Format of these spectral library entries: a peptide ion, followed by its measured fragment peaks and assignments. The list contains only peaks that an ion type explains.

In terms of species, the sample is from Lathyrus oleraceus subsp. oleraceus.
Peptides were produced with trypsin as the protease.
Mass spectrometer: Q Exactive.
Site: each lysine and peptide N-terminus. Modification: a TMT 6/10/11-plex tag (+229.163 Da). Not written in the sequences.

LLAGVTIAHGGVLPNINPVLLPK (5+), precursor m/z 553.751
110.07 = 16 H immonium
169.13 = 10 internal PV-CO
197.13 = 7 internal PV
212.10 = 15 internal PN
228.13 = 3 internal NI
230.17 = 16 intact tag
252.11 = 3 internal HGG
310.21 = 4 internal VLP
311.17 = 3 internal NPV
325.19 = 4 internal LPN
343.25 = 6 b1
351.18 = 3 internal HGGV
376.28 = 31 y1
439.23 = 9 internal PNIN
456.34 = 6 b2
473.33 = 100 y2
527.38 = 4 b3
584.40 = 10 b4
586.41 = 5 y3
683.47 = 6 b5
699.50 = 5 y4
766.50 = 7 b6-H2O
784.51 = 16 b6
897.60 = 7 b7
968.63 = 22 b8
1077.70 = 4 a9
1105.69 = 15 b9
1162.71 = 19 b10
1201.73 = 3 b11-H2O
1219.74 = 54 b11
1290.82 = 31 a12
1318.80 = 65 b12
1403.90 = 6 a13
1431.88 = 58 b13
1614.99 = 5 a15
1642.98 = 33 b15
1756.06 = 3 b16
1870.11 = 7 b17
How sure: almost certain, 99%

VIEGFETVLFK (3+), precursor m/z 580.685
120.08 = 87 F immonium
173.13 = 9 internal TV-CO
201.12 = 6 internal TV
230.17 = 100 intact tag
301.24 = 19 a1
329.24 = 49 b1
376.28 = 75 y1
442.32 = 47 b2
523.34 = 85 y2
571.37 = 36 b3
628.39 = 97 b4
636.43 = 35 y3
747.46 = 18 a5
775.45 = 32 b5
904.50 = 22 b6
How sure: almost certain, 99%

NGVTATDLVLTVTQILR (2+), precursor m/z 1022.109
175.12 = 31 y1
230.17 = 100 intact tag
271.18 = 7 y2-NH3
316.22 = 10 a1
344.21 = 21 b1
401.23 = 54 b2
500.30 = 25 b3
601.35 = 21 b4
672.38 = 10 b5
888.46 = 67 b7
1001.55 = 35 b8
1042.66 = 6 y9
1100.61 = 10 b9
1155.75 = 27 y10
1442.86 = 11 y13
1543.91 = 16 y14
2043.19 = 47 precursor
How sure: almost certain, 99%

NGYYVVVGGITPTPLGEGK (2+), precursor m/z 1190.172
136.08 = 14 Y immonium
230.17 = 100 intact tag
344.21 = 32 b1
376.27 = 18 y1
401.23 = 40 b2
433.30 = 45 y2
536.30 = 43 a3
564.30 = 78 b3
619.36 = 25 y4
699.37 = 26 a4
727.36 = 74 b4
798.43 = 39 a5
826.43 = 86 b5
829.50 = 94 y6
925.50 = 38 b6
How sure: almost certain, 99%

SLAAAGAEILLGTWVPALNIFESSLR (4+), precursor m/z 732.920
120.08 = 13 F immonium
141.10 = 7 internal PA-CO
158.09 = 3 y1-NH3
159.09 = 33 W immonium
169.10 = 16 internal PA
169.13 = 3 internal VP-CO
175.12 = 9 y1
197.13 = 3 internal VP
199.18 = 5 internal IL-CO
200.14 = 3 internal LN-CO
201.09 = 4 internal AE
227.18 = 5 internal IL
228.13 = 5 internal LN
230.17 = 9 intact tag
258.11 = 5 internal GAE
277.12 = 3 internal FE
282.18 = 5 internal PAL
288.13 = 4 internal TW
317.20 = 3 b1
327.15 = 12 internal GTW-H2O
345.16 = 3 internal GTW
375.24 = 3 y3
396.22 = 12 internal PALN
430.29 = 4 b2
462.27 = 15 y4
501.32 = 18 b3
509.31 = 3 internal PALNI
572.36 = 27 b4
591.31 = 14 y5
643.40 = 30 b5
700.42 = 64 b6
738.38 = 22 y6
743.46 = 3 a7
771.46 = 46 b7
851.47 = 8 y7
872.50 = 4 a8
900.50 = 100 b8
965.50 = 14 y8
1013.58 = 27 b9
1078.59 = 7 y9
1126.67 = 8 b10
1149.63 = 3 y10
1229.66 = 5 y11-NH3
1246.68 = 43 y11
How sure: almost certain, 99%